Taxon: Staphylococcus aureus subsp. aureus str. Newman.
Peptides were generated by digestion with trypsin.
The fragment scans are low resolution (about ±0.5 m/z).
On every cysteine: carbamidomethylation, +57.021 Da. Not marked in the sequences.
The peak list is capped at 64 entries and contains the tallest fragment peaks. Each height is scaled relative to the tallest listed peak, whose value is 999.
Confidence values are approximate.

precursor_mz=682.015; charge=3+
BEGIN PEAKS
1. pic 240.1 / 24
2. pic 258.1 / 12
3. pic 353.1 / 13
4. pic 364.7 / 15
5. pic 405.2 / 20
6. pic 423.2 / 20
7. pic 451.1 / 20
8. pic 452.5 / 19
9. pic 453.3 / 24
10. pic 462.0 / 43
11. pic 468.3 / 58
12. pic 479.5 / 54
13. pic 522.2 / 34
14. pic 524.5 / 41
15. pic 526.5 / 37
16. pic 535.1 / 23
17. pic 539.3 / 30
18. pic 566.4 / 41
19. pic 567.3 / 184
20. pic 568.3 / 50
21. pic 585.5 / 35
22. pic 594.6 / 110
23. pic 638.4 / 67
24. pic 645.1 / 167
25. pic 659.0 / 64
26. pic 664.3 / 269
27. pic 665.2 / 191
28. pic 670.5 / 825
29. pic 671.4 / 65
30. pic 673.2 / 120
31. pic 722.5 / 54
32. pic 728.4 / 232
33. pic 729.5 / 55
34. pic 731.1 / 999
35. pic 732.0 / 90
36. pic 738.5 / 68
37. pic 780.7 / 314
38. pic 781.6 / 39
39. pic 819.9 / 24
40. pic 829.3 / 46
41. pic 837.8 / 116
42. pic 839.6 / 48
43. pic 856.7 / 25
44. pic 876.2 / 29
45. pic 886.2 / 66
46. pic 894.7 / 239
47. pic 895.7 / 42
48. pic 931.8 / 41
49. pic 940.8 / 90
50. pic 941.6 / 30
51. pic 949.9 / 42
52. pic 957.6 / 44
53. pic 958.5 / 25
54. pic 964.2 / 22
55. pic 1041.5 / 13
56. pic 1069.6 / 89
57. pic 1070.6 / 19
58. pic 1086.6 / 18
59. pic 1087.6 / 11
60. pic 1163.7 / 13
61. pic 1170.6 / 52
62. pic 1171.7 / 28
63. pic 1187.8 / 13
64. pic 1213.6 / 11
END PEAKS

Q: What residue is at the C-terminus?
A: K (lysine).

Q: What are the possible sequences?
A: QQNNVTATTETKPQNIEK (0.99)

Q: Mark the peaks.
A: b2-NH3 (240.1), b4-NH3 (468.3), b5-NH3 (567.3), b5-NH3 isotope (568.3), y10++ or b11++ (594.6), y11++ (645.1), b12++ (659.0), y6 (728.4), y6 isotope (729.5), y13++ (731.1), b7-H2O (738.5), y14++ (780.7), y15++ (837.8), y7 (856.7), y16++ (894.7), b17-H2O++ or b17-NH3++ (940.8), y8 (957.6), y9-NH3 or b10-H2O (1069.6), y9 (1086.6)

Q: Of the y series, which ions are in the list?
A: y6, y7, y8, y9, y11, y13, y14, y15 and y16.